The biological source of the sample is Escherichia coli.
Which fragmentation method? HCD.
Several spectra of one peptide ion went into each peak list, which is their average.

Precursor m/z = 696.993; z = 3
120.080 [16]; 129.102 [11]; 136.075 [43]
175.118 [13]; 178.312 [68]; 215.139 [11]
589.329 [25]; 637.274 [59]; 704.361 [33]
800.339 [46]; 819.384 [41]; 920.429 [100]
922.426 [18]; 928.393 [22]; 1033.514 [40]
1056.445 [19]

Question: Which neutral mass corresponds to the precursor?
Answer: The expression (m/z − 1.00728) × 3 evaluates to 2087.957 Da.

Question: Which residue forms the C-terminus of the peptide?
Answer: That is arginine (R).

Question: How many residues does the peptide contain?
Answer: A total of 17 residues.

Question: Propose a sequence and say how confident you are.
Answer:
1) M(+15.99)RGEFYQQLTN(+0.98)DLETAR | 0.99

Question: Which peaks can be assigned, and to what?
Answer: 120.080 imm F; 136.075 imm Y; 175.118 y1; 215.139 int LT; 589.329 y5; 637.274 b5; 704.361 y6; 800.339 b6; 819.384 y7; 920.429 y8; 928.393 b7; 1033.514 y9; 1056.445 b8

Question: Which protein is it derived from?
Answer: 2-amino-3-ketobutyrate coenzyme A ligase (kbl, P0AB77), residues 1 to 17.

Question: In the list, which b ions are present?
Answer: b5, b6, b7 and b8.

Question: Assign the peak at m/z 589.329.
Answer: At m/z 589.329: y5, corresponding to the last 5 residues (LETAR), charge 1+.

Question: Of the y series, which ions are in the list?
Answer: y1, y5, y6, y7, y8 and y9.